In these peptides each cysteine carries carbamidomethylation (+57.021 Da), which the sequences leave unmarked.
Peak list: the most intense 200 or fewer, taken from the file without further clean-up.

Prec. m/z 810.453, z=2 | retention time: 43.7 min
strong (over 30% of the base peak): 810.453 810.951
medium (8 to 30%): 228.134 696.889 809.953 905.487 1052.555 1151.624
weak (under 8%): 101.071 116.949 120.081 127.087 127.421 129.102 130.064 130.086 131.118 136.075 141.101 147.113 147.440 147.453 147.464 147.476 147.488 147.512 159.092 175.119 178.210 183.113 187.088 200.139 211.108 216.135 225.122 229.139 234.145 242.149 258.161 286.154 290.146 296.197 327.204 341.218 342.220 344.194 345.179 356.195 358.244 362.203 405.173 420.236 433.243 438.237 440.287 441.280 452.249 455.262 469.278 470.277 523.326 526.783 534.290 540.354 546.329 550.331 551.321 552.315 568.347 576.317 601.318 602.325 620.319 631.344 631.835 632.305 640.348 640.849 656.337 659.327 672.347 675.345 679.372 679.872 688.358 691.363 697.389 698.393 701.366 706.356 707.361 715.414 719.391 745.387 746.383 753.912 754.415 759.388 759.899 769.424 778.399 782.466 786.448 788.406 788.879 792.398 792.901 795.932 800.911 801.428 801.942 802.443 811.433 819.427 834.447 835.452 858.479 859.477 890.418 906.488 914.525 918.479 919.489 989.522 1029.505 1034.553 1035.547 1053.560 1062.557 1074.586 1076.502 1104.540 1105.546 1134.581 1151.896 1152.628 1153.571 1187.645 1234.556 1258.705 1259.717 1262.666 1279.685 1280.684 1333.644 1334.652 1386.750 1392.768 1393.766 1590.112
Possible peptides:
1) LNLQVFAKCLAQSK 0.99
PTMs: only the fixed ones
Formula: C72H122N20O20S
Explained intensity: 80%
Backbone bonds with an ion: 13 of 13
Observed mass: 1618.891 Da
Order not shown by the fragments: none
Labelled peaks:
147.11,y1
234.15,y2
362.20,y3
433.24,y4
546.33,y5
706.36,y6
834.45,y7
905.49,y8
1052.56,y9
526.78,y9 2+
1151.62,y10
576.32,y10 2+
1279.69,y11
640.35,y11 2+
1392.77,y12
696.89,y12 2+
753.91,y13 2+
228.13,b2
341.22,b3
469.28,b4
568.35,b5
715.41,b6
786.45,b7
1074.59,b9
1258.71,b11
1386.75,b12
129.10,y1-H2O
130.09,y1-NH3
216.14,y2-H2O
344.19,y3-H2O
345.18,y3-NH3
1034.55,y9-H2O
1262.67,y11-NH3
631.34,y11-H2O 2+
631.84,y11-NH3 2+
745.39,y13-NH3 2+
211.11,b2-NH3
452.25,b4-NH3
550.33,b5-H2O
551.32,b5-NH3
769.42,b7-NH3
200.14,a2
441.28,a4
540.35,a5
801.94,precursor-NH3 2+
810.45,precursor 2+
242.15,internal-LQ
356.20,internal-NLQ
455.26,internal-NLQV
101.07,imm Q
120.08,imm F
229.14,b2 M+1
342.22,b3 M+1
470.28,b4 M+1
552.32,b5-NH3 M+1
640.85,y11 2+ M+1
697.39,y12 2+ M+1
707.36,y6 M+1
754.42,y13 2+ M+1
802.44,precursor-NH3 2+ M+1
810.95,precursor 2+ M+1
835.45,y7 M+1
906.49,y8 M+1
1053.56,y9 M+1
1152.63,y10 M+1
1259.72,b11 M+1
1280.68,y11 M+1
1393.77,y12 M+1

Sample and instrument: Sample details: run type: standard; material: synthetic tryptic peptide pool. Instrument used: Orbitrap Fusion ETD. Fragmentation used: HCD. Material: synthetic peptides.